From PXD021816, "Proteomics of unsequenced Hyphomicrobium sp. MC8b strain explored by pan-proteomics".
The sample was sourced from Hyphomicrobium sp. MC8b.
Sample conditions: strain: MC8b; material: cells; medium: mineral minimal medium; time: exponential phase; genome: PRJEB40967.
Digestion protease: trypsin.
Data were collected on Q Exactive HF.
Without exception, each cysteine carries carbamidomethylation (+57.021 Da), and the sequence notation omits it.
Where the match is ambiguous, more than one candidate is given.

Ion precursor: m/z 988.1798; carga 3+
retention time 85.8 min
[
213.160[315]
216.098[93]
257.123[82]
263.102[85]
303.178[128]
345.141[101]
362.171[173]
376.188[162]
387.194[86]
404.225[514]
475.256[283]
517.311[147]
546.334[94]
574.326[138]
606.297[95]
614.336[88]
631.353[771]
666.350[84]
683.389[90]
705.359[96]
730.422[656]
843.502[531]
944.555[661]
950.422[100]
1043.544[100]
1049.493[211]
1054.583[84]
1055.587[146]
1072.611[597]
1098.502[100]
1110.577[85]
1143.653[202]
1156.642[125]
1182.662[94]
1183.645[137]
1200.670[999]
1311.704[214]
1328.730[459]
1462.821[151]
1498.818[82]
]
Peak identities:
m/z 213.16: b2
m/z 216.10: int(SQ)
m/z 257.12: int(QGA)
m/z 263.10: int(FD)
m/z 303.18: y2
m/z 345.14: int(SQE)
m/z 362.17: int(FDV)
m/z 376.19: int(LFD)
m/z 387.19: y3-NH3
m/z 404.23: y3
m/z 475.26: b4
m/z 517.31: y4
m/z 574.33: b5
m/z 631.35: y5
m/z 705.36: b6
m/z 730.42: y6
m/z 843.50: y7
m/z 944.56: y8
m/z 1049.49: b9
m/z 1055.59: y9-NH3
m/z 1072.61: y9
m/z 1143.65: y10
m/z 1182.66: y11-H2O
m/z 1183.65: y11-NH3
m/z 1200.67: y11
m/z 1311.70: y12-NH3
m/z 1328.73: y12
Candidate sequences:
#1 VLFDVMSQEITSNGLQGAQTLVNITQR [confident]
Mods: none
Chemical formula: C127H212N36O43S
Precursor error: -1.8 ppm
Bond coverage: 16 of 26
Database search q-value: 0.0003
Protein match: NYN domain-containing protein (SAMN04488557_2760, A0A1I7NQB1)
Protein positions: 485-511